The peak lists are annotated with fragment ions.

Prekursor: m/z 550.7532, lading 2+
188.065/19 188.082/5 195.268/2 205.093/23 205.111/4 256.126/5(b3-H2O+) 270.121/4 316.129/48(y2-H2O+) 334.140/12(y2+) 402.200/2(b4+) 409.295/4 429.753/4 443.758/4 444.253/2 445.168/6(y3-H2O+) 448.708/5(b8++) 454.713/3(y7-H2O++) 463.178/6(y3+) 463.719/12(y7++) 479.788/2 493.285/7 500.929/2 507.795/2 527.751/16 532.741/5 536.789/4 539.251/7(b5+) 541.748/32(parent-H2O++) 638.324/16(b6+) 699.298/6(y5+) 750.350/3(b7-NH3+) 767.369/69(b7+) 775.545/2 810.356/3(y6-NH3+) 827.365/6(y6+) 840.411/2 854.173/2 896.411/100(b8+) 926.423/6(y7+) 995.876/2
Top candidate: SSVQHVEEW
Estimated confidence: near certain
Mass error: -1.4 ppm; Bonds covered: 7 of 8; Protein's organism: Homo sapiens; Order not fixed by the main ion series: none

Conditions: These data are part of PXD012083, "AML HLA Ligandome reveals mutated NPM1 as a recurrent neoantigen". Origin (species): Homo sapiens. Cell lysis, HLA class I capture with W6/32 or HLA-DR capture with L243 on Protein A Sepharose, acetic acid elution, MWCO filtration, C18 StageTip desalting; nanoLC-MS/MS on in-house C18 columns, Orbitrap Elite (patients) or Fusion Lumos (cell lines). The sample: material: peripheral blood mononuclear cells; clinical group: acute myeloid leukemia; extract: HLA-bound peptides (immunoprecipitation). The peptides were not produced by a protease digestion step. Spectra were acquired by CID fragmentation.